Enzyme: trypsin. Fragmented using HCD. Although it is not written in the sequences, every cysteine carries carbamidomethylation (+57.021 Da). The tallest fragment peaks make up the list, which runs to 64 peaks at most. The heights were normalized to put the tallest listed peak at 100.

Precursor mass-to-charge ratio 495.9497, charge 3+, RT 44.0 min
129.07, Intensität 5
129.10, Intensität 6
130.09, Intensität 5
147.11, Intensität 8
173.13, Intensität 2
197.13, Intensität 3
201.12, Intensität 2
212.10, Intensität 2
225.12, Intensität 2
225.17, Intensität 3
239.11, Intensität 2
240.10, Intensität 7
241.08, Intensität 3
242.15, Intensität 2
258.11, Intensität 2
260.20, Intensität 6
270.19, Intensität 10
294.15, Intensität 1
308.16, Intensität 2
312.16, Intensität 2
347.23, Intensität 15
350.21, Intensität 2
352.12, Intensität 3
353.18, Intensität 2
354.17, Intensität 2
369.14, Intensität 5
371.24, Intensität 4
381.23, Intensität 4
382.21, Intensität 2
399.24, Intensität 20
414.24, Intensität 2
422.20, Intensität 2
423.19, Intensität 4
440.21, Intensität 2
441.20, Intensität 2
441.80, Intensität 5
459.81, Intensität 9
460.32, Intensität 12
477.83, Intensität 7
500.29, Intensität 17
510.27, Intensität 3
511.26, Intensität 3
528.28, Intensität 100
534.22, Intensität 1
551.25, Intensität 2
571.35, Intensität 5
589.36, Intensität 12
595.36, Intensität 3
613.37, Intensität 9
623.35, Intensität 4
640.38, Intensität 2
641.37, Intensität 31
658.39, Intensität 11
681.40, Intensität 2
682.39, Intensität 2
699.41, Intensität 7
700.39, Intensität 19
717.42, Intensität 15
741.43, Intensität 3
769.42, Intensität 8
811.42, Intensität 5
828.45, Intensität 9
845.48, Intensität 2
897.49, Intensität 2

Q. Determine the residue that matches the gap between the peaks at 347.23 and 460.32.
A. That is a gap of 113.09, so it matches leucine or isoleucine (L/I) (residue mass 113.08).

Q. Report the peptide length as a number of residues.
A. Residue count: 12.

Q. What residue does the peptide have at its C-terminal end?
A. K = lysine.

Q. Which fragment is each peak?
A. 147.11 [y1], 260.20 [y2], 347.23 [y3], 460.32 [y4], 589.36 [y5], 717.42 [y6], 845.48 [y7], 270.19 [b2], 399.24 [b3], 528.28 [b4], 641.37 [b5], 769.42 [b6], 897.49 [b7], 129.10 [y1-H2O], 130.09 [y1-NH3], 571.35 [y5-H2O], 699.41 [y6-H2O], 700.39 [y6-NH3], 350.21 [y6-H2O^2], 828.45 [y7-NH3], 414.24 [y7-H2O^2], 381.23 [b3-H2O], 382.21 [b3-NH3], 510.27 [b4-H2O], 511.26 [b4-NH3], 623.35 [b5-H2O], 371.24 [a3], 500.29 [a4], 613.37 [a5], 741.43 [a6], 173.13 [int(LS-CO)], 201.12 [int(LS)], 240.10 [int(QE-H2O)], 242.15 [int(LQ)], 258.11 [int(QE)]

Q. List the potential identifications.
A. RLEELQQELSLK, almost certain, 99%